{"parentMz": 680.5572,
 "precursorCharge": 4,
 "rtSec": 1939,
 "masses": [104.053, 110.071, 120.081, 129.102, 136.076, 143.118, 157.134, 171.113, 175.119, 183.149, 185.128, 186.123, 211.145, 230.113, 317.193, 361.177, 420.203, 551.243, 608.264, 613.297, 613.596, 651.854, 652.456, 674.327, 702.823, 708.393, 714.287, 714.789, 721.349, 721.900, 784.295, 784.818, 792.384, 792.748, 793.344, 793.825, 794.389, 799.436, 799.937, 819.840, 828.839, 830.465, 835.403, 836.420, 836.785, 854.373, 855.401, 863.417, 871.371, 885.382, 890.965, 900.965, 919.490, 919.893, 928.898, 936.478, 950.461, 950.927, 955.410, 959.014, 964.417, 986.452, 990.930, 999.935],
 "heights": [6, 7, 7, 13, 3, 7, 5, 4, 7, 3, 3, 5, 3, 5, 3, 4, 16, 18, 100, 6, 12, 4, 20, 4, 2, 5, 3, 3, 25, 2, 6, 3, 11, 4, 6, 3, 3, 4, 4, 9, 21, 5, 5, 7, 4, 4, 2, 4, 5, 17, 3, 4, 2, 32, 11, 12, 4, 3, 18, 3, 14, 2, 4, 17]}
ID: MSESPHDSYGAGHAGTALSAALGMCAAR (90%)
Modifications: none; Error: +1.8 ppm; Matched intensity: 69%; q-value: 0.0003; Species: Akkermansia muciniphila; Measured neutral mass: 2718.200 Da; Order not fixed by the main ion series: M1-D7, S8-A14, G15-A17
Explained peaks: 104.053 M immonium, 110.071 H immonium, 136.076 Y immonium, 143.118 int LG-CO, 157.134 int AL-CO, 171.113 int LG, 175.119 y(1), 185.128 int AL, 230.113 int AGT, 317.193 y(3), 361.177 y(7)^2, 420.203 y(4), 551.243 y(5), 608.264 y(6), 714.287 b(14)^2, 714.789 b(14)^2 M+1, 721.349 y(7), 784.295 b(7), 792.384 y(8), 819.840 b(17)-H2O^2, 828.839 b(17)^2, 863.417 y(9), 885.382 b(18)^2, 919.893 b(19)-H2O^2, 928.898 b(19)^2, 950.461 y(10), 955.410 b(20)-H2O^2, 964.417 b(20)^2, 990.930 b(21)-H2O^2, 999.935 b(21)^2

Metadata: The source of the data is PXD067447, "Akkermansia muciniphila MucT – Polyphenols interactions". Source species: Akkermansia muciniphila ATCC BAA-835. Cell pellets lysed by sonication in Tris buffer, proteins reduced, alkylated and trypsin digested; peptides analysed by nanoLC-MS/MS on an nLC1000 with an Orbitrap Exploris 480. Conditions of this sample: strain: MucT (ATCC BAA-835); material: cells; medium: basal medium; treatment: vehicle control; time: 12 h. The enzyme used for digestion was trypsin. Spectra were recorded on Orbitrap Exploris 480 using HCD fragmentation.